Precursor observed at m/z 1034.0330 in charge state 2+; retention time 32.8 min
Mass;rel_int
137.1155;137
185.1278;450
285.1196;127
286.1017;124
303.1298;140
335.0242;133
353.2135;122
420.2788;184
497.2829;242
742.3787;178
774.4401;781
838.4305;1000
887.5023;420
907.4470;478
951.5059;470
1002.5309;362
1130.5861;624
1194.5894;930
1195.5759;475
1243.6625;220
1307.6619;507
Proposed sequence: LASTNSSVLGADLPSSM(ox)K(+8)EK(+8)
Estimated probability: 0.85
Lower-ranked matches: another sequence or form (0.15)
Theoretical neutral mass: 2066.0536 Da | Bonds covered: 6 of 19 | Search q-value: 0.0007 | Source protein: Treacle protein (TCOF1, Q13428)
Fragment matches: y3 (420.28) | y7 (838.43) | y8 (951.51) | y11 (1194.59) | y12 (1307.66) | b2 (185.13) | y1-H2O (137.12) | y9-CH4SO (1002.53) | b8-H2O (742.38) | int(STN-H2O) (285.12) | int(STN) (303.13)

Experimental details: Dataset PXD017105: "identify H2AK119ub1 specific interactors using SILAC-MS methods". Origin (species): Homo sapiens. SILAC-labelled 293T nuclear extract; pull-down with biotinylated H2A or H2AK119ub1 mononucleosomes on streptavidin beads; light and heavy eluates combined, in-gel digested; nano-LC-MS/MS on Easy nLC 1000 with Q Exactive. Proteins were proteolysed with trypsin. Measured on Q Exactive (HCD).